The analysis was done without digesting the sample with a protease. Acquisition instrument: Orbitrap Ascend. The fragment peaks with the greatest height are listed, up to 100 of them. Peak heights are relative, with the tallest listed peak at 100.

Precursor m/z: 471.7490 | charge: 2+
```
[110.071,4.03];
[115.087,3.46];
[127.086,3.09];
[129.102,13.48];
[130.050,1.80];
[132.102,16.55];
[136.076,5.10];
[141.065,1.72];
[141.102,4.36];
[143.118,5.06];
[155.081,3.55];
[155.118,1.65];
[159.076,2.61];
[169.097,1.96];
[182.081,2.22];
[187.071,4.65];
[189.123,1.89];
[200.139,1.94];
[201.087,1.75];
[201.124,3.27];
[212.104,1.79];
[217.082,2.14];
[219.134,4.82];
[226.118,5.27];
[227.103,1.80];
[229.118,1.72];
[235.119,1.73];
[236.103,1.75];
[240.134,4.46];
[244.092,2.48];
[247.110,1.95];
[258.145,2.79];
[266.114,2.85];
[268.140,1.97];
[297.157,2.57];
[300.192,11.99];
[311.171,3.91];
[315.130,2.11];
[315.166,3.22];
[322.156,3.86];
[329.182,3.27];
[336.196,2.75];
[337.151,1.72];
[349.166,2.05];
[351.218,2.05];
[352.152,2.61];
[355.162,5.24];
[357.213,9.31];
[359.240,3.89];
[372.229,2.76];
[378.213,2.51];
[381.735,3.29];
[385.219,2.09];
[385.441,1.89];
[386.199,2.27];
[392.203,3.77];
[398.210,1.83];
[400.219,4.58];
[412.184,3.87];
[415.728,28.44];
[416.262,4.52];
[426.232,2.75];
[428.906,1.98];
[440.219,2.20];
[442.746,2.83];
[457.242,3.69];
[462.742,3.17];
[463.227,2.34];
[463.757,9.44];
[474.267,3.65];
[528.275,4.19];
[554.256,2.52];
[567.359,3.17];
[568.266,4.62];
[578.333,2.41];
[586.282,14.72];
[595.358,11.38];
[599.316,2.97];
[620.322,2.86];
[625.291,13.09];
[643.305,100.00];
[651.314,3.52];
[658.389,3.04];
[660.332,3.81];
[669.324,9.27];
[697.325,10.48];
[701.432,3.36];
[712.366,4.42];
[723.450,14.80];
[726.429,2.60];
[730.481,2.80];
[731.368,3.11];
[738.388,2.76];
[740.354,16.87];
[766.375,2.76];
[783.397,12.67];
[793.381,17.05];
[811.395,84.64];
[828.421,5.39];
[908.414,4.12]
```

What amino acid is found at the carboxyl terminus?
Leucine or isoleucine (L/I).

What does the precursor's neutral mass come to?
941.483 Da. Working: subtract the proton mass 1.00728 from the m/z, then multiply by 2.

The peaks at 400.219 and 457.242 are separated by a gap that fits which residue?
Measured gap 57.023 versus residue mass 57.021: a match to glycine (G).

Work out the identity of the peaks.
y1 132.102; y3 300.192; y4 357.213; b2 258.145; b3 329.182; b4 400.219; b5 457.242; b6 586.282; b7 643.305; b7++ 322.156; b8 740.354; b9 811.395; b2-H2O 240.134; b3-H2O 311.171; b5-NH3 440.219; b7-H2O 625.291; b9-H2O 793.381; a8 712.366; a9 783.397; parent-H2O++ 462.742; int. GP-CO 127.086; int. PA-CO 141.102; int. GP 155.081; int. GE-CO 159.076; int. PA 169.097; int. GE 187.071; int. EA 201.087; int. GPA 226.118; int. GEG 244.092; int. AGEG 315.130; int. EGPA 355.162

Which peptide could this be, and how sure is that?
KEAAGEGPAL, high, 99%

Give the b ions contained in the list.
b2, b3, b4, b5, b6, b7, b8 and b9.

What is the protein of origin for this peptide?
DNA repair nuclease/redox regulator APEX1 (APEX1, P27695), residues 35 to 44.

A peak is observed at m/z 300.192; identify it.
m/z 300.192 is assigned as y3, that is, the last 3 residues (PAL), charge 1+.